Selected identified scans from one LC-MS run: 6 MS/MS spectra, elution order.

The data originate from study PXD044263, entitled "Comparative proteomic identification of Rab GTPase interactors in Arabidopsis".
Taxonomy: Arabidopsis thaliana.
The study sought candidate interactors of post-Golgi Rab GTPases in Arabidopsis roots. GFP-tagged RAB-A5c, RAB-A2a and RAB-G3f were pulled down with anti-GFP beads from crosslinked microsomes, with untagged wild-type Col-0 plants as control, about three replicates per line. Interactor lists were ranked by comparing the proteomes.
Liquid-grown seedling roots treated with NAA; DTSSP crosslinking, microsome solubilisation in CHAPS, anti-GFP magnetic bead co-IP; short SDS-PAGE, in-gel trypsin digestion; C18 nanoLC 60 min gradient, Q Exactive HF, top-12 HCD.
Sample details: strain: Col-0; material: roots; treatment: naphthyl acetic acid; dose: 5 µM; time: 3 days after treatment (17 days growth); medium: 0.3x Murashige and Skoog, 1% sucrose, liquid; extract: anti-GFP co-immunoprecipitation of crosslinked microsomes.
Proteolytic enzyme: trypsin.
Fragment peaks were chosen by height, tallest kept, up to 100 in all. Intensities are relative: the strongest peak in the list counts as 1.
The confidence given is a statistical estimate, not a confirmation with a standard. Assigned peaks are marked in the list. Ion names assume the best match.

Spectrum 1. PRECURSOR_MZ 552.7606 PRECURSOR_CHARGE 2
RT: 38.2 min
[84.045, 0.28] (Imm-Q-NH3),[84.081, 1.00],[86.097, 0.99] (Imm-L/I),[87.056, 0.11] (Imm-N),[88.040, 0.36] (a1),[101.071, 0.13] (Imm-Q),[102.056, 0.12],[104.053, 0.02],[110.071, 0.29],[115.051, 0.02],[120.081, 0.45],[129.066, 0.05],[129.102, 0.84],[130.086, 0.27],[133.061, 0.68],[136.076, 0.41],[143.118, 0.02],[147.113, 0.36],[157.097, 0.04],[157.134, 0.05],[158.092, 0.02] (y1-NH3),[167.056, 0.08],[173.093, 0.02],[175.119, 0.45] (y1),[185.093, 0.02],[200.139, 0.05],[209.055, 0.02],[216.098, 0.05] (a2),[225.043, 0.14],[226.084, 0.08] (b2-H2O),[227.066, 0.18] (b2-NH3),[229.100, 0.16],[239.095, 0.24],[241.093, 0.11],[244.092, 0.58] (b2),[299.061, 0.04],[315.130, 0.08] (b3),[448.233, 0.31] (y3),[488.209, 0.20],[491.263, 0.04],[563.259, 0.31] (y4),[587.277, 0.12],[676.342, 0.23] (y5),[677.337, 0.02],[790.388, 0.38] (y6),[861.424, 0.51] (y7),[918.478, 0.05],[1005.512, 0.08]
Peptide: DQANIDC(+57.02)LR
Assignment confidence: secure
Other possibilities: n/a
Observed mass: 1103.507 Da | Stretches of unproven order: D1-Q2, C7-L8

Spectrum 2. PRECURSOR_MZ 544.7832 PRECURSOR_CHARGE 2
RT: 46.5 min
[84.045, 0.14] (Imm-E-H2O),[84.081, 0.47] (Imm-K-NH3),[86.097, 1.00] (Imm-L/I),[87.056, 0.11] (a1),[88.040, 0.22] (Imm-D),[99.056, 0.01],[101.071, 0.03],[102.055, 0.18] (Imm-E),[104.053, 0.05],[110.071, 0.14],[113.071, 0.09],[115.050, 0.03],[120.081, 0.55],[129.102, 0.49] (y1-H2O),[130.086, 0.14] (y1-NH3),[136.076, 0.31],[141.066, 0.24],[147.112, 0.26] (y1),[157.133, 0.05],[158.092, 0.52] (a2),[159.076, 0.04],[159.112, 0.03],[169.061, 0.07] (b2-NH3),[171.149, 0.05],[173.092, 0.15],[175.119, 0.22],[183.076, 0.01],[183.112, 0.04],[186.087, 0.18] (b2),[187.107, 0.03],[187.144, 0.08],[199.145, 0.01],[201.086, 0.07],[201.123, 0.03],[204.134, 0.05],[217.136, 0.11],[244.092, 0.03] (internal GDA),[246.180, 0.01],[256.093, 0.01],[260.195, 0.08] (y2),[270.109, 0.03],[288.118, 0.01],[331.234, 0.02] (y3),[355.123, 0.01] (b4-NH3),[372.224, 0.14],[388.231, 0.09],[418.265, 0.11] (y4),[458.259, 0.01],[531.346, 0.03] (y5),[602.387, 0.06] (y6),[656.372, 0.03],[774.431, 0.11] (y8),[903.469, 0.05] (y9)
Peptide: NAEGDALSALK
Assignment confidence: secure
Other possibilities: n/a
Source protein: BRASSINOSTEROID INSENSITIVE 1-associated receptor kinase 1 (BAK1, Q94F62) | Protein positions: 26-36 | Observed mass: 1087.552 Da | Stretches of unproven order: N1-A2, G4-D5

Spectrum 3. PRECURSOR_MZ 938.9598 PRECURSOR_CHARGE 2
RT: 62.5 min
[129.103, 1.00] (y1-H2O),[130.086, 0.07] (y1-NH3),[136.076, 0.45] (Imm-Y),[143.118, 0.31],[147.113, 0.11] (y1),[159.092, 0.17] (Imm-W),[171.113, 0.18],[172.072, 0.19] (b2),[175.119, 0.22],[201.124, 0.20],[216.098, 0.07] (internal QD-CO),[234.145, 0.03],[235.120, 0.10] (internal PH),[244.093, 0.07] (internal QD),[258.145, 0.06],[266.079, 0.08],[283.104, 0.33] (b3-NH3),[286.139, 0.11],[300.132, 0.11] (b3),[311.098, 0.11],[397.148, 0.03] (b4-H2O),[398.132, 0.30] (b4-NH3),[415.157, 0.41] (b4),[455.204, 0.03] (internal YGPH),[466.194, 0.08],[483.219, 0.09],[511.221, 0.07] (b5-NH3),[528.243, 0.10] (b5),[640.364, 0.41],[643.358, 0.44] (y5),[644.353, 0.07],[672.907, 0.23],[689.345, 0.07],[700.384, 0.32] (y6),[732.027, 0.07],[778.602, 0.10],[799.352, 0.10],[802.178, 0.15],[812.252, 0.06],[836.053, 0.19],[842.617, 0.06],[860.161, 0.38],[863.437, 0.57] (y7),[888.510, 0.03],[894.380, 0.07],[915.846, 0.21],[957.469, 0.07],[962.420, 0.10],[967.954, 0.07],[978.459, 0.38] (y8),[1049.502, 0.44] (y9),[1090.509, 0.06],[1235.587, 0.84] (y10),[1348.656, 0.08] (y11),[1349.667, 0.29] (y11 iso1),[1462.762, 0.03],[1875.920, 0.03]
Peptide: NGQDLIWADYGPHYVK as its M+1 isotope
Assignment confidence: secure
Other possibilities: n/a
Observed mass: 1875.905 Da (M+1 peak) | Stretches of unproven order: N1-G2, P12-V15

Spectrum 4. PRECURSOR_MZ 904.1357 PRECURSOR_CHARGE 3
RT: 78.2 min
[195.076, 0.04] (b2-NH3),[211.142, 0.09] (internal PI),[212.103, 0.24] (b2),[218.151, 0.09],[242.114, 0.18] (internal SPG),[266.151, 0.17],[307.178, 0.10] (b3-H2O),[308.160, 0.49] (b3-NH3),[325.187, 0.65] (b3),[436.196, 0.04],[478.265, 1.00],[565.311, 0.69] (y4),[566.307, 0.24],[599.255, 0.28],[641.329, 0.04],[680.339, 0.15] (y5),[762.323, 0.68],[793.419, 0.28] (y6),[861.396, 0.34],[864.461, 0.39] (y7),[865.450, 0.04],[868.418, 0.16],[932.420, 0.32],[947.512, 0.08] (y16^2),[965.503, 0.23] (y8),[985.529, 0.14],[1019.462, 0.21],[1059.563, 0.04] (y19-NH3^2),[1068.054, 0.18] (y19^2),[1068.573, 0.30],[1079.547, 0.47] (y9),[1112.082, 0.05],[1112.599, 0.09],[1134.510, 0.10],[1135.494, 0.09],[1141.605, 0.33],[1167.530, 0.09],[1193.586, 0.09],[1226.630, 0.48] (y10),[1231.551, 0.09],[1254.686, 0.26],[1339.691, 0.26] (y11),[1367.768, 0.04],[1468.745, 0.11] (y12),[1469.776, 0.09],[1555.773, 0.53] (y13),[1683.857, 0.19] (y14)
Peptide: NPIYSPGSPIKSELFNTALDQYVR as its M+1 isotope
Assignment confidence: secure
Other possibilities: n/a
Source protein: Trafficking protein particle complex subunit (At1g51160, A0A384KVJ5) | Protein positions: 143-166 | Observed mass: 2709.385 Da (M+1 peak) | Stretches of unproven order: N1-P2, Y4-S5, P6-S8, P9-I10, Q21-R24

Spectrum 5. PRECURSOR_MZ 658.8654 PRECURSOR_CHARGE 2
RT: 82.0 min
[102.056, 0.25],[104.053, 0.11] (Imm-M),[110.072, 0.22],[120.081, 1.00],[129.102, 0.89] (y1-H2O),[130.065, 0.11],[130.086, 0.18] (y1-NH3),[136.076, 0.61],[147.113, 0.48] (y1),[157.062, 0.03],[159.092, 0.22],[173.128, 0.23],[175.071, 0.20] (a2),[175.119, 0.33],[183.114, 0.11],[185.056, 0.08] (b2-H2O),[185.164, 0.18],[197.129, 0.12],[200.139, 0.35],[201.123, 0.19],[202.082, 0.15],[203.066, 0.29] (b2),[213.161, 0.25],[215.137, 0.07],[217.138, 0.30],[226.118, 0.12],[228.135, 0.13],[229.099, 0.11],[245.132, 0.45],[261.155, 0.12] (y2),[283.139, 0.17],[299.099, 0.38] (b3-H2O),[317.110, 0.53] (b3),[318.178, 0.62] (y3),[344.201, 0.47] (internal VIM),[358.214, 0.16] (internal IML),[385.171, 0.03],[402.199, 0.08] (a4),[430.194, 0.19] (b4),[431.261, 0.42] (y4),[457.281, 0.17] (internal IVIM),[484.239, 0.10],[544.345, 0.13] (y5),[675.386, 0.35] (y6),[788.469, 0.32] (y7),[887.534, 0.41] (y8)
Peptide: DSNIVIMLIGNK
Assignment confidence: secure
Other possibilities: n/a
Observed mass: 1315.716 Da | Stretches of unproven order: D1-S2

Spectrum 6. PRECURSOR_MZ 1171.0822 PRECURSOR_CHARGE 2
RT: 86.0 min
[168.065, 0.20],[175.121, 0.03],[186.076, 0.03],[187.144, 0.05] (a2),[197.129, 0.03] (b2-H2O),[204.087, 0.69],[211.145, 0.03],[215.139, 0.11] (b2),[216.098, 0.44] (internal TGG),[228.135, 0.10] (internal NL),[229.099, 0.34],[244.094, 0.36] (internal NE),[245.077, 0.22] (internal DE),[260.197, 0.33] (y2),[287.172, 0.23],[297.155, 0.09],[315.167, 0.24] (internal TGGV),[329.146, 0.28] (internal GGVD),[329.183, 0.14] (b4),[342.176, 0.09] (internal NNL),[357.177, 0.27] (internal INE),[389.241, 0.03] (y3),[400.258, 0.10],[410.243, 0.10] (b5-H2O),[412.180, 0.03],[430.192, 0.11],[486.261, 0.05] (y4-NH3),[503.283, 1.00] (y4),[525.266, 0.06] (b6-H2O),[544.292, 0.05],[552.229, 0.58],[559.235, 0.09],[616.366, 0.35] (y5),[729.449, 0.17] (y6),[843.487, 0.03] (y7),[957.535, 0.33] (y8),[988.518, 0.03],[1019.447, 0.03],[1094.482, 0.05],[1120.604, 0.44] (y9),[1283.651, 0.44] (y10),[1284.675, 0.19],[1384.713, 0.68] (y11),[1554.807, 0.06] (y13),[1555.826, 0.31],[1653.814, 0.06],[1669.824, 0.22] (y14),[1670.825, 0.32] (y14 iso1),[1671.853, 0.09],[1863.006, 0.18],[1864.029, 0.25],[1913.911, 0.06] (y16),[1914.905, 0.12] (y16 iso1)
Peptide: LTGGVDEN(+0.98)GITYYNNLINELK
Assignment confidence: secure
Other possibilities: n/a
Observed mass: 2340.150 Da | Stretches of unproven order: L1-T2, D6-E7, G9-I10, L20-K21